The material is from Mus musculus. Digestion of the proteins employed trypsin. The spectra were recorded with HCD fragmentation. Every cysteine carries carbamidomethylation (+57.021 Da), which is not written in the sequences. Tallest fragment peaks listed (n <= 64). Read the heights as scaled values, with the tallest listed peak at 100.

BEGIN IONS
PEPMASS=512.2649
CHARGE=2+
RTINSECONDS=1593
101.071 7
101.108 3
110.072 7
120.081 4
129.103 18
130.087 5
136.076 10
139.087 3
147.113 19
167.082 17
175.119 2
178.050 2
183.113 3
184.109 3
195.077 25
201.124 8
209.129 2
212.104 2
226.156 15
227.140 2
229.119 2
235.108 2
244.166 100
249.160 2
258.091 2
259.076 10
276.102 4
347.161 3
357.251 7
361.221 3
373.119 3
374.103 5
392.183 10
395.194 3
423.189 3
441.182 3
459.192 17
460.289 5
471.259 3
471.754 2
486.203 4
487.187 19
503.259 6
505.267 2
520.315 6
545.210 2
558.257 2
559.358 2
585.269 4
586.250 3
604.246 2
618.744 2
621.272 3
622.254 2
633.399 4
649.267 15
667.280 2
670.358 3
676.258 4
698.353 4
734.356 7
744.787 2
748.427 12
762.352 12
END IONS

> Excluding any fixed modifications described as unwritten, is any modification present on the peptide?
Yes. What should be reported: oxidation on M2 and deamidation on N3.

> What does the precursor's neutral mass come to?
That works out to 1022.515 Da: (m/z − 1.00728) × 2.

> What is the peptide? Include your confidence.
{"QM(ox)N(deam)LYIPK": 0.99}

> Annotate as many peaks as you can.
y1 (147.113), y2 (244.166), y3 (357.251), y4 (520.315), y5 (633.399), y6 (748.427), b2 (276.102), b5 (667.280), y1-H2O (129.103), y1-NH3 (130.087), y2-H2O (226.156), y2-NH3 (227.140), b2-CH4SO (212.104), b2-H2O (258.091), b2-NH3 (259.076), b3-H2O (373.119), b3-NH3 (374.103), b4-H2O (486.203), b4-NH3 (487.187), b5-H2O (649.267), b6-H2O (762.352), a1 (101.071), precursor-H2O 2+ (503.259), int N(deam)L-CO (201.124), int N(deam)L (229.119), int N(deam)LY (392.183), int N(deam)LYI (505.267), Imm-K (101.108), Imm-Y (136.076)

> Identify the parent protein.
Corticosteroid-binding globulin (Serpina6, Q06770), residues 289 to 296.

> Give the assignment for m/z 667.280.
The m/z 667.280 peak is b5, meaning the first 5 residues (QMNLY), charge 1+.

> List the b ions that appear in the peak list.
b2 and b5.